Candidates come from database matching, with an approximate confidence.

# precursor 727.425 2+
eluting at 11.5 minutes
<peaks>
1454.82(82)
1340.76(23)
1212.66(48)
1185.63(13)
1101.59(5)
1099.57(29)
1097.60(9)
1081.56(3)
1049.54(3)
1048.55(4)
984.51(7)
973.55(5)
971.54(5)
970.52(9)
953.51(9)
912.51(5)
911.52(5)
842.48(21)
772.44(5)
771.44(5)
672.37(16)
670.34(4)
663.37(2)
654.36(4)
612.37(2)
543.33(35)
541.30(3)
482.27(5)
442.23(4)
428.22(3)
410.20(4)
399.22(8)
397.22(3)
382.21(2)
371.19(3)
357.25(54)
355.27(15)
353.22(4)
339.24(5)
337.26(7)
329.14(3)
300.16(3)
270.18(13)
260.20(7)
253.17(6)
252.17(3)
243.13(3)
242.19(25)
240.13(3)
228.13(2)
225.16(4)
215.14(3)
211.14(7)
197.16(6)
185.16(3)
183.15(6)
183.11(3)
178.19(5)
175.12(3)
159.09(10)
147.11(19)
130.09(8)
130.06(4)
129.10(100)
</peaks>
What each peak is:
y1 +K	147.11
y2 +L	260.20
y3 +P	357.25
y4 +W	543.33
y5 +E	672.37
y6 +V	771.44
y7 +A	842.48
y9 +EQ	1099.57
y10 +L	1212.66
y11 +K	1340.76
b2 +LK	242.19
b3 +L	355.27
b5 +EQ	612.37
b8 +AVE	911.52
b9 +W	1097.60
y1-H2O	129.10
y1-NH3	130.09
y3-H2O	339.24
y8-NH3	953.51
y9-H2O	1081.56
b2-NH3	225.16
b3-H2O	337.26
internal PL-CO	183.15
internal PL	211.14
internal LE-CO	215.14
internal LE	243.13
internal AVE	300.16
internal EQA	329.14
internal LEQ	371.19
internal WPL	397.22
internal EQAV	428.22
internal LEQA	442.23
W immonium	159.09
y6 isotope	772.44
Best candidate: LKLEQAVEWPLK
Confidence: 99%
PTMs: none; Theoretical neutral mass: 1452.8341 Da; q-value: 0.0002; Neutral mass: 1452.835 Da

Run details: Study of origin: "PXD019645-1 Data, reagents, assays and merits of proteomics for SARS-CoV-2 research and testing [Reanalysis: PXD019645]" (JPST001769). The data also served to build spectral libraries for DIA and PRM assays of SARS-CoV-2 proteins. Cell line proteomes, likely fractionated for deep coverage and in part stable isotope labelled; LC-MS/MS on Orbitrap Fusion Lumos; reprocessed with MaxQuant. Proteins were digested with trypsin. Measurements were performed with Orbitrap Fusion Lumos as the instrument.